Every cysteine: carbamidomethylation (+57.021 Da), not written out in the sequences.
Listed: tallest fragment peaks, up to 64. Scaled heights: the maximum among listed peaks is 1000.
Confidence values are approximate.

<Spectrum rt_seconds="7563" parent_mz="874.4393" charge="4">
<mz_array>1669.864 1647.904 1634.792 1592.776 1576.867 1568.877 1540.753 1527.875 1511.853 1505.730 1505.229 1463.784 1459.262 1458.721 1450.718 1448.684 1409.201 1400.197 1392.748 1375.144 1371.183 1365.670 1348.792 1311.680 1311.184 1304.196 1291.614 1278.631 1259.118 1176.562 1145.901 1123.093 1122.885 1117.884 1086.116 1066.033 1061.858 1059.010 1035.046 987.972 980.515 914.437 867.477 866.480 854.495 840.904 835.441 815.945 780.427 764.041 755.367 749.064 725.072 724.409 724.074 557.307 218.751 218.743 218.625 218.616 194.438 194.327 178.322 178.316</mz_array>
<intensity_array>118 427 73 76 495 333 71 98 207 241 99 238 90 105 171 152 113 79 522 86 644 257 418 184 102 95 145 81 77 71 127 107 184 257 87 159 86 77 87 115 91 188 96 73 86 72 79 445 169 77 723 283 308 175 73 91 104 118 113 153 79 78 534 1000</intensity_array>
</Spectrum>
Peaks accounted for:
1122.885 → y32+++
1066.033 → z19++
1371.183 → z25++
755.367 → c9+
980.515 → c11+ +KP
1278.631 → c14+ +NPS
1365.670 → c15+ +S
840.904 → c18++ +M[Oxidation]PA
914.437 → c19++ +F
987.972 → c20++ +F
1059.010 → c22++ +AA
1375.144 → c28++
1448.684 → c29++ +F
1505.229 → c30++ +L
1540.753 → c31++ +A
1669.864 → z15+H+
1505.730 → c30++ isotope
Candidate: AGAPDPATGKPNPSSM[Oxidation]PAFFAAHPETAPFLAWVK
Chance of being right: 0.90
Could also be: none
Modified residues: oxidation on M16
Molecular formula: C162H236N40O45S
Error: +4.3 ppm
Matched intensity: 27%
Backbone bonds with an ion: 13 of 33

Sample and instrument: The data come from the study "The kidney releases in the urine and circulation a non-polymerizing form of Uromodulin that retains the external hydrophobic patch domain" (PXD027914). Protease: trypsin. These are EThcD spectra.